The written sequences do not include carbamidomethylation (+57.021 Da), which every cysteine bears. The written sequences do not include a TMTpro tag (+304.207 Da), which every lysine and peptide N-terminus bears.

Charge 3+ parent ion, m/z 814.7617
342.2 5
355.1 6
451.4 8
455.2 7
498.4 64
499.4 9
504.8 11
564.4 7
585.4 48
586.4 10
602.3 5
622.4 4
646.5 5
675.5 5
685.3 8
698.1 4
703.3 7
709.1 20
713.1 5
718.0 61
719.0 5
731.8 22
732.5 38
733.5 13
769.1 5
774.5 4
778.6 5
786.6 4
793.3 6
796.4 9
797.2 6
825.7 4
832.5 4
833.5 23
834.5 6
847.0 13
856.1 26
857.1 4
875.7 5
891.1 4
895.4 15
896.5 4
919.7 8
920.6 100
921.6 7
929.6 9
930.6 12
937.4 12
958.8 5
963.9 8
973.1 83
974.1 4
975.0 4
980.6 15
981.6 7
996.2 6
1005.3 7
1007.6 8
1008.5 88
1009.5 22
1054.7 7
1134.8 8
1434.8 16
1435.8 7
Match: MGESWIPEDLFTFSPILR 0.99
Mods: only the fixed ones; Elemental formula: C108[13C]7H173N23[15N]2O31S; Explained intensity: 79%; Cleavages seen: 10 of 17; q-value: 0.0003; Protein's organism: Homo sapiens; Stretches of unproven order: M1-E3, S4-W5, P7-D9, P15-L17
Explained peaks:
- 498.4: y4
- 585.4: y5
- 732.5: y6
- 833.5: y7
- 980.6: y8
- 1434.8: y12
- 718.0: y12++
- 774.5: y13++
- 622.4: b3
- 895.4: b5
- 1008.5: b6
- 504.8: b6++
- 675.5: b9++
- 731.8: b10++
- 856.1: b12++
- 929.6: b13++
- 973.1: b14++
- 1134.8: b17++
- 709.1: y12-H2O++
- 796.4: b11-H2O++
- 847.0: b12-H2O++
- 920.6: b13-H2O++
- 963.9: b14-H2O++
- 499.4: y4 13C
- 586.4: y5 13C
- 733.5: y6 13C
- 834.5: y7 13C
- 896.5: b5 13C
- 981.6: y8 13C
- 1009.5: b6 13C
- 1435.8: y12 13C

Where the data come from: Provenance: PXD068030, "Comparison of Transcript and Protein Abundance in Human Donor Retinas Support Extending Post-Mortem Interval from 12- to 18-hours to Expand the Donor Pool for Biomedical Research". Species sampled: Homo sapiens. The sample: material: retina (macular punch inferior to fovea); mixed in multiplex: post-mortem interval 12 h and 18 h, 7 donors; fraction: high pH fraction 32% acetonitrile. The digestion used trypsin. Fragment spectra were generated by CID and measured on Orbitrap Eclipse. Fragment masses are of low resolution, good to about 0.5 m/z.